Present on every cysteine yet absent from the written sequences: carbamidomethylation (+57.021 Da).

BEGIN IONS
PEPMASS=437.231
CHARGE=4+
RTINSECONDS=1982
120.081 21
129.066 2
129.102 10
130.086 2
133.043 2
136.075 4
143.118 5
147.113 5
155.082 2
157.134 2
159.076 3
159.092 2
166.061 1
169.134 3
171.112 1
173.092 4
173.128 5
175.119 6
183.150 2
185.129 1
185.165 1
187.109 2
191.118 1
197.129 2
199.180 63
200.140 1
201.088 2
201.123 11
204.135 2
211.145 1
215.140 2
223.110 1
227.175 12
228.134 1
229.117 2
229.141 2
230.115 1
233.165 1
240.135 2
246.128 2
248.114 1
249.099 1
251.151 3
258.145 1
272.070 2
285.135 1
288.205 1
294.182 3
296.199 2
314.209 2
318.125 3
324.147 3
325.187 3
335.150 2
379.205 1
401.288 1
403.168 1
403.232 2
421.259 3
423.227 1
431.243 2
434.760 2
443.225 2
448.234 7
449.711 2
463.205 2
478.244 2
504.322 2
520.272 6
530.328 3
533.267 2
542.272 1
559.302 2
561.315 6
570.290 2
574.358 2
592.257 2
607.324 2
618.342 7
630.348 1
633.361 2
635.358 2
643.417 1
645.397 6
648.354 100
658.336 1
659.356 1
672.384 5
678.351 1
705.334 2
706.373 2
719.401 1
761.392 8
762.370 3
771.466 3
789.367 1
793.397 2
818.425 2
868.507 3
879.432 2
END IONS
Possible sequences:
1. AECLEKFPVIQHFK (90%)
PTMs: only the fixed ones; Chemical formula: C81H124N20O21S; Backbone bonds with an ion: 8 of 13; Order not fixed by the main ion series: A1-E2, C3-F7
Labelled peaks: 147.113 y1 | 294.182 y2 | 431.243 y3 | 559.302 y4 | 672.384 y5 | 771.466 y6 | 868.507 y7 | 434.760 y7 2+ | 201.088 b2 | 658.336 b11 2+ | 129.102 y1-H2O | 130.086 y1-NH3 | 542.272 y4-NH3 | 173.092 a2 | 120.081 immonium F | 133.043 immonium C(cam)

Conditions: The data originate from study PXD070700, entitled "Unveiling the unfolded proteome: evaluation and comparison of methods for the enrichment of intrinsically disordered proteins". The analysed material came from Homo sapiens. Recorded for this sample: strain: MDA-MB-231; material: cells; health: breast adenocarcinoma; medium: DMEM with 10% fetal bovine serum. Digest: trypsin. Spectra were recorded on Orbitrap Exploris 240 using HCD fragmentation.